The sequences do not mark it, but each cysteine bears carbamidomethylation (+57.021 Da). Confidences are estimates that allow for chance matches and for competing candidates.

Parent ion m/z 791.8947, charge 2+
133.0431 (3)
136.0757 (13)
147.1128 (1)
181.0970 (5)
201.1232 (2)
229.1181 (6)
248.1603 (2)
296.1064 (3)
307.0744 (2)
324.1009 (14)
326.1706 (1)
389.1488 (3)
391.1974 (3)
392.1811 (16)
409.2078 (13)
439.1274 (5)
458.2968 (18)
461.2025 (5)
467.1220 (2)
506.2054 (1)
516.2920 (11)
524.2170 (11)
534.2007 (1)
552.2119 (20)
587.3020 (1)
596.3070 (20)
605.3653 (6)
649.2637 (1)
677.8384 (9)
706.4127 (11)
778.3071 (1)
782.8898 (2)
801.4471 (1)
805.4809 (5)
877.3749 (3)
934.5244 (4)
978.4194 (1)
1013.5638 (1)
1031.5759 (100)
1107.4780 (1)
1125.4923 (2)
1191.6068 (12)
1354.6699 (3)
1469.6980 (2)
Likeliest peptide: LDYCPEVTFPLTK
Estimated confidence: secure
Modifications: only the fixed ones
Monoisotopic mass: 1581.7749 Da
Precursor error: -0.0 ppm
Observed mass: 1581.775 Da
Ions assigned:
147.1128,y1
248.1603,y2
458.2968,y4
605.3653,y5
706.4127,y6
805.4809,y7
934.5244,y8
1031.5759,y9
516.2920,y9++
1191.6068,y10
596.3070,y10++
1354.6699,y11
677.8384,y11++
1469.6980,y12
229.1181,b2
392.1811,b3
552.2119,b4
649.2637,b5
778.3071,b6
877.3749,b7
978.4194,b8
1125.4923,b9
1013.5638,y9-H2O
587.3020,y10-H2O++
534.2007,b4-H2O
1107.4780,b9-H2O
201.1232,a2
524.2170,a4
782.8898,prec-H2O++
296.1064,int YC-CO
324.1009,int YC
326.1706,int PEV
439.1274,int DYC
133.0431,immonium C(cam)
136.0757,immonium Y

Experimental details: The sample: run type: standard. Fragmentation type: HCD. Sample: chemically synthesised peptides.